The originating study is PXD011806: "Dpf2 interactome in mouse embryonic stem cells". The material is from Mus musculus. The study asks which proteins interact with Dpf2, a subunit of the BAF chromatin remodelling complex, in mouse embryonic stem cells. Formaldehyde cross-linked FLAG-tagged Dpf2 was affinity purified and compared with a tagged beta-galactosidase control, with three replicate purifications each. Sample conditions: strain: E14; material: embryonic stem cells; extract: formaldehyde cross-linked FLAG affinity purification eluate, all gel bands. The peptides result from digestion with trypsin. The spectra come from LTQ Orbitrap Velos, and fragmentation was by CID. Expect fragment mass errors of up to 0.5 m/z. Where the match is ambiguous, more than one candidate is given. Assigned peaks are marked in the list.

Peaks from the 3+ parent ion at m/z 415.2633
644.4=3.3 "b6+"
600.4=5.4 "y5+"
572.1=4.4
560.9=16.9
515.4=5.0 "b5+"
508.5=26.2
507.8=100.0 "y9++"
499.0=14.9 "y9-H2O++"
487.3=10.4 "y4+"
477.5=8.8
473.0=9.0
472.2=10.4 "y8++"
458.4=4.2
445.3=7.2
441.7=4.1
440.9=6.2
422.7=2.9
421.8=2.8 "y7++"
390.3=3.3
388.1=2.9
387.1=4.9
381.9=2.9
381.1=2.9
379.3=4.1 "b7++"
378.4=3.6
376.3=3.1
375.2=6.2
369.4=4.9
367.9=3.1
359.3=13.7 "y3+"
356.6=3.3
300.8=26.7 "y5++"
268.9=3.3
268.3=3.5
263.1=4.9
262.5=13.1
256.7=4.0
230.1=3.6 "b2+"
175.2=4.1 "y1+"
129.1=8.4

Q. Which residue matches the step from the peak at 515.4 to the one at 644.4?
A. The step is 129.0; glutamate (E) has residue mass 129.0 and matches it.

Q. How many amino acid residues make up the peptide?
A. Residues: 11.

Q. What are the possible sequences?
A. TKATIELKALR
Confidence in the match: high, 99%

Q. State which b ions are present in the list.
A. b2, b5, b6 and b7.